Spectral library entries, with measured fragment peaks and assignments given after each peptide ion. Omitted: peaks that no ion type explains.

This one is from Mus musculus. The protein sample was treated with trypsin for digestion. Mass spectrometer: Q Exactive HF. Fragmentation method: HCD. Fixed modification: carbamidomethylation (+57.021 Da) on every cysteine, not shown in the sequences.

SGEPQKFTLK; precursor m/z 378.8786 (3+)
#1 117.066 1410 a2
#2 120.081 5602 immonium F
#3 129.103 9999 y1-H2O
#4 130.087 5978 y1-NH3
#5 145.061 1858 b2
#6 147.113 5144 y1
#7 260.197 1444 y2
#8 361.244 972 y3
#9 431.262 1128 y7^2
#10 508.314 1451 y4
#11 636.409 1310 y5
#12 764.466 661 y6
#13 861.517 826 y7
Confidence: 99%

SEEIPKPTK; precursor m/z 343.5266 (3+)
#1 116.071 707 y2-NH3^2
#2 129.102 9999 y1-H2O
#3 130.086 2824 y1-NH3
#4 147.113 3830 y1
#5 189.087 2109 a2
#6 217.082 973 b2
#7 230.150 596 y2-H2O
#8 248.161 1225 y2
#9 285.684 743 y5^2
#10 327.203 1088 y3-H2O
#11 345.213 5454 y3
#12 346.125 398 b3
#13 473.309 454 y4
#14 570.362 2502 y5
Confidence: 99%

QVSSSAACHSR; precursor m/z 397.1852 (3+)
#1 110.072 9822 immonium H
#2 112.087 943 immonium R-NH3
#3 157.109 854 y1-H2O
#4 158.093 1432 y1-NH3
#5 175.119 9999 y1
#6 200.140 4399 a2
#7 262.151 1051 y2
#8 399.210 1918 y3
#9 542.259 678 b6-H2O
#10 559.242 2509 y4
#11 630.278 2627 y5
#12 701.317 1228 y6
#13 788.346 1348 y7
Confidence: 99%

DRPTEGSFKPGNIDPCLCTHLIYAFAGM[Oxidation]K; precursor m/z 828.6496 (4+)
#1 110.072 4506 immonium H
#2 120.081 2981 immonium F
#3 129.103 9999 y1-H2O
#4 130.087 983 y1-NH3
#5 133.043 753 immonium C(cam)
#6 136.076 1086 immonium Y
#7 147.113 1483 y1
#8 230.150 667 y2-CH4SO
#9 255.109 2614 b2-NH3
#10 269.125 3281 internal PGN
#11 272.136 1781 b2
#12 287.172 1514 y3-CH4SO
#13 294.148 875 y2
#14 351.170 1398 y3
#15 352.198 399 internal THL
#16 358.209 1588 y4-CH4SO
#17 371.175 819 internal PCL
#18 382.209 1289 internal PGNI
#19 422.208 1284 y4
#20 497.236 4763 internal PGNID
#21 505.278 1271 y5-CH4SO
#22 558.279 526 b10^2
#23 569.277 942 y5
#24 576.315 1460 y6-CH4SO
#25 599.279 1069 b5
#26 640.313 848 y6
#27 656.303 608 b6
#28 700.353 867 b13^2
#29 715.340 629 a7
#30 725.322 643 b7-H2O
#31 739.379 2593 y7-CH4SO
#32 743.334 2262 b7
#33 757.867 3330 b14^2
#34 758.369 3772 b14^2 M+1
#35 761.682 1001 b20^3
#36 769.314 765 internal PCLCTH
#37 803.378 1666 y7
#38 852.463 2798 y8-CH4SO
#39 862.407 4038 a8
#40 867.432 2027 y15-CH4SO^2
#41 867.932 3364 y15-CH4SO^2 M+1
#42 886.406 556 b16^2
#43 886.911 889 b16^2 M+1
#44 890.402 4489 b8
#45 899.429 1300 y15^2
#46 899.931 1760 y15^2 M+1
#47 916.461 1664 y8
#48 965.548 1990 y9-CH4SO
#49 1018.498 6884 b9
#50 1029.549 888 y9
#51 1073.491 394 b19^2
#52 1073.992 763 b19^2 M+1
#53 1102.608 707 y10-CH4SO
#54 1115.547 399 b10
#55 1363.689 410 y12-CH4SO
#56 1364.687 416 y12-CH4SO M+1
#57 1514.728 515 b14
#58 1515.730 521 b14 M+1
Confidence: 99%

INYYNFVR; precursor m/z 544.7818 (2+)
#1 120.081 3300 immonium F
#2 136.076 9999 immonium Y
#3 158.093 1599 y1-NH3
#4 175.119 8090 y1
#5 200.140 1106 a2
#6 211.108 2004 b2-NH3
#7 228.135 4255 b2
#8 257.161 1972 y2-NH3
#9 274.188 1654 y2
#10 361.188 838 internal NFV
#11 404.230 1276 y3-NH3
#12 421.256 1858 y3
#13 425.183 876 internal YNF
#14 441.177 1924 internal NYY
#15 518.272 1847 y4-NH3
#16 535.300 5991 y4
#17 681.336 779 y5-NH3
#18 698.364 7172 y5
#19 844.401 548 y6-NH3
#20 861.425 7939 y6
#21 958.445 2121 y7-NH3
#22 975.470 5131 y7
Confidence: 99%